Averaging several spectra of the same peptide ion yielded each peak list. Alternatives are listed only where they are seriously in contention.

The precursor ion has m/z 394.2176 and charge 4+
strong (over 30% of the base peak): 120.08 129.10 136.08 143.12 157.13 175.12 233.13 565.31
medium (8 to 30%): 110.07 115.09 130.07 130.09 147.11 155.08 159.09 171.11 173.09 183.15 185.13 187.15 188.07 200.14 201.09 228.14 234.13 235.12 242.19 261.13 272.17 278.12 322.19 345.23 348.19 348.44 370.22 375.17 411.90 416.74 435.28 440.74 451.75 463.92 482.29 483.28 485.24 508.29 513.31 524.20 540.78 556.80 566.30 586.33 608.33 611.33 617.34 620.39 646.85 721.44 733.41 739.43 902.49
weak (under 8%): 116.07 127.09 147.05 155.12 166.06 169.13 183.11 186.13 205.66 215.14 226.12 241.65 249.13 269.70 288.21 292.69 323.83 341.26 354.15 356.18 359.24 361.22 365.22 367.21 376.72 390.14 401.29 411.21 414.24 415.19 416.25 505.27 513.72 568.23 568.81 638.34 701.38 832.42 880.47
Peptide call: ALPYNLYKEHGIR, probability 99%
Formula: C73H112N20O19
Theoretical neutral mass: 1572.8413 Da
Share of listed intensity explained: 38%
Residues the ladder does not order: A1-L2
Assignments: [(110.07, "imm(H)"), (136.08, "imm(Y)"), (157.13, "a2"), (175.12, "y1"), (185.13, "b2"), (241.65, "y4++"), (288.21, "y2"), (345.23, "y3"), (348.19, "y11++++"), (348.44, "y11++++ 13C"), (370.22, "y6++"), (375.17, "PYN internal"), (451.75, "y7++"), (463.92, "y11+++"), (482.29, "y4"), (508.29, "y8++"), (556.80, "y9-NH3++"), (565.31, "y9++"), (611.33, "y5"), (638.34, "y10-NH3++"), (646.85, "y10++"), (739.43, "y6"), (902.49, "y7")]

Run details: Sample organism: Escherichia coli. Note that fragmentation was by HCD.